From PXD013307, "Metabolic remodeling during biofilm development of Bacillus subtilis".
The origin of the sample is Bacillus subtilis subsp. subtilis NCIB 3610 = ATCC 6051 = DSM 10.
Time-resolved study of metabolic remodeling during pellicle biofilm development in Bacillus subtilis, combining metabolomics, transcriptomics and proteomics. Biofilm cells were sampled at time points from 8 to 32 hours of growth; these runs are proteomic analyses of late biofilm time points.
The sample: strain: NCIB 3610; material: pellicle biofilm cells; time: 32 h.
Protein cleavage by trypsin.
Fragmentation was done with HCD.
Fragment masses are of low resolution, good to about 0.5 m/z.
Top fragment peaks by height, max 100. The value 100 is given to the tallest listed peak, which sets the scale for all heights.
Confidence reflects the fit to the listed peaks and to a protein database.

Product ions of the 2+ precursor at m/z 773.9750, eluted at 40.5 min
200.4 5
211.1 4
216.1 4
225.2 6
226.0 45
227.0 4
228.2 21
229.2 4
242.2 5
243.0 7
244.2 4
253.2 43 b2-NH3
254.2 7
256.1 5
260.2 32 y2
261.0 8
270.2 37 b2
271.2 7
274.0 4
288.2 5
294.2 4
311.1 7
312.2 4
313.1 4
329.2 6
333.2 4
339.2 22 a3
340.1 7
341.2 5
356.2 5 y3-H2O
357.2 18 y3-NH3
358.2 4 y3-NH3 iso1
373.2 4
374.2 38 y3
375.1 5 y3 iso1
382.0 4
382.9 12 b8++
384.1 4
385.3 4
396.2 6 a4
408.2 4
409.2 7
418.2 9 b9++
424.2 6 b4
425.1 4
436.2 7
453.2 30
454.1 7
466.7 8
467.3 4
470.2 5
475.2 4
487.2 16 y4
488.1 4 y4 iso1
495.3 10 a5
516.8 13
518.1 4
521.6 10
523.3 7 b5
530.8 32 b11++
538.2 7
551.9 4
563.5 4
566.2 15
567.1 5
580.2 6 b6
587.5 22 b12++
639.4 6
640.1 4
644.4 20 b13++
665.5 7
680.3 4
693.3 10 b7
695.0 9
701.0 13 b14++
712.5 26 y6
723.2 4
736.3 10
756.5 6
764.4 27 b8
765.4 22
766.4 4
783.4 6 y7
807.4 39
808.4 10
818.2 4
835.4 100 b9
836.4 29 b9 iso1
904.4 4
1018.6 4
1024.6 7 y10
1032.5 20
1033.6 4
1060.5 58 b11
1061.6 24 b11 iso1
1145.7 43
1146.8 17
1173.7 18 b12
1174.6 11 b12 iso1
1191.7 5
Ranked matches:
- LRPGVGLAAPQINIK (prob. 0.99)
Molecular formula: C70H123N21O18; Precursor error: -0.0 ppm; Share of listed intensity explained: 55%; Bond coverage: 11 of 14; From protein: Peptide deformylase 2 (defB, Q45495); Position in protein: 55-69; Measured neutral mass: 1545.935 Da